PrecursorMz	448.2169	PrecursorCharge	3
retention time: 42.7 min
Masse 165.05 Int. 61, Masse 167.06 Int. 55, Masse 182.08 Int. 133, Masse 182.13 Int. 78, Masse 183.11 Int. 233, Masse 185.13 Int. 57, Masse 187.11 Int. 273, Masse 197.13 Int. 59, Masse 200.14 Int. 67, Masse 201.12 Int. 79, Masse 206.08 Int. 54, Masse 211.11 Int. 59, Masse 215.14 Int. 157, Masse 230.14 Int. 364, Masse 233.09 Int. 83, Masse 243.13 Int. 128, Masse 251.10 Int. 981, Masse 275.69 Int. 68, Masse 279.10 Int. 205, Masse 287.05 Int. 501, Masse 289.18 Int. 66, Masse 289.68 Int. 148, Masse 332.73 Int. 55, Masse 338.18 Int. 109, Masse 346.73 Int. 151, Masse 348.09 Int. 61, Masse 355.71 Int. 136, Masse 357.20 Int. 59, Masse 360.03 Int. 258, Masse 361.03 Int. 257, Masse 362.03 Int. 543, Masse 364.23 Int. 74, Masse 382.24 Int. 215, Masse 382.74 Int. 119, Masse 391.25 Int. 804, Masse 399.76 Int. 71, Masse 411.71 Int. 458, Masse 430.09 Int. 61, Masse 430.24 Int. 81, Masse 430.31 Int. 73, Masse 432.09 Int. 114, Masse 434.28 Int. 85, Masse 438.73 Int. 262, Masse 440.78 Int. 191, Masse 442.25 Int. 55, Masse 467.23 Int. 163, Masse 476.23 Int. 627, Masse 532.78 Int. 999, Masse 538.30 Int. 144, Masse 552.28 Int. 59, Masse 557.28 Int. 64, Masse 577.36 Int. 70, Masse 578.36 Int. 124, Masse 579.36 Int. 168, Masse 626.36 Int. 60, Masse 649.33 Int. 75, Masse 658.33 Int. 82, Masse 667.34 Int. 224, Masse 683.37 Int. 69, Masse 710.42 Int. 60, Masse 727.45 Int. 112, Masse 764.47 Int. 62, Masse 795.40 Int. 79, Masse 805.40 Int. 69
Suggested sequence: DYLEFTDARGR - confident, 99%
PTMs: none
Share of listed intensity explained: 36%
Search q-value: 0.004
Protein match: Zinc finger ZZ-type and EF-hand domain-containing protein 1 (ZZEF1, O43149)
Species: Homo sapiens
Order taken from the database: D1-Y2, T6-D7, A8-R11
Annotated peaks: y4++ (230.14) | y6++ (338.18) | y7++ (411.71) | y8++ (476.23) | y9++ (532.78) | b2 (279.10) | y4-NH3 (442.25) | y5-NH3 (557.28) | y6-NH3 (658.33) | y7-NH3 (805.40) | y8-H2O++ (467.23) | a2 (251.10)

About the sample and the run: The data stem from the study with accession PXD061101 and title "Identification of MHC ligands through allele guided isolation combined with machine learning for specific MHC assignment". Taxonomy: Homo sapiens. Conditions of this sample: strain: LP-1; material: cell line MHC class I immunopeptides; extract: sequential acetonitrile elution (mix). Protease treatment was omitted before the peptides were measured. Note that the data were acquired on Q Exactive with HCD fragmentation.